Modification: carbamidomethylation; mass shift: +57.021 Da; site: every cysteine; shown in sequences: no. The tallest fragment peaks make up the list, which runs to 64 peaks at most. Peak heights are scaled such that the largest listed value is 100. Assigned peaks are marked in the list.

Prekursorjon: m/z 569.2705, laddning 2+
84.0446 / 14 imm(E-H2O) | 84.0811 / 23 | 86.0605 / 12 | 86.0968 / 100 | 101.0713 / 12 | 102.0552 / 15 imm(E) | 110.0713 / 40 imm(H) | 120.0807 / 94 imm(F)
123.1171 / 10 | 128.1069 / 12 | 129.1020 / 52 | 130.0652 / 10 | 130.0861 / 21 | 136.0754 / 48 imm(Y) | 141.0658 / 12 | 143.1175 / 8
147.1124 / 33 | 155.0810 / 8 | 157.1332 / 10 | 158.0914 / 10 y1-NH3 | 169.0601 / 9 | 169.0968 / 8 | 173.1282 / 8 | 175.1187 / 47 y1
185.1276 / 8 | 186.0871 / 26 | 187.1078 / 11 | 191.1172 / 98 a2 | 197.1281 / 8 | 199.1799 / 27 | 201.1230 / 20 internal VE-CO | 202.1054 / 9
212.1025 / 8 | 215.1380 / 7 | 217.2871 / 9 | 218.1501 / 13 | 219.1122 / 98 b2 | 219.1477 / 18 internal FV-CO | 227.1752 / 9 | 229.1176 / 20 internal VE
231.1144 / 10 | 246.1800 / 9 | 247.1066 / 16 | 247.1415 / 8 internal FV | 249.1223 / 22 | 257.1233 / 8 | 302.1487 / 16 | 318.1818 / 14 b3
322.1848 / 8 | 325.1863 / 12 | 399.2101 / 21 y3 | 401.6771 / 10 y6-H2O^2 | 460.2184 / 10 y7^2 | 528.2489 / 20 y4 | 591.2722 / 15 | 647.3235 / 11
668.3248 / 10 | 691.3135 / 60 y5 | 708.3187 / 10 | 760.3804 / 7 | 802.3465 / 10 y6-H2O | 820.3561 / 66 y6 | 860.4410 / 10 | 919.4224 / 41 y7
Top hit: AFVEYESHR
Probability correct: 99%
Competing matches: none
Mods: none
Calculated mass: 1136.5251 Da
Mass error: +1.2 ppm
Residues whose order the peaks leave open: A1-F2, S7-H8

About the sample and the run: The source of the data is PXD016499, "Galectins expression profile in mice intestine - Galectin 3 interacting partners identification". Sample source (organism): Mus musculus. The sample: strain: C57BL/6; material: jejunum enterocytes. Cleaved with trypsin. Peptides were fragmented with HCD.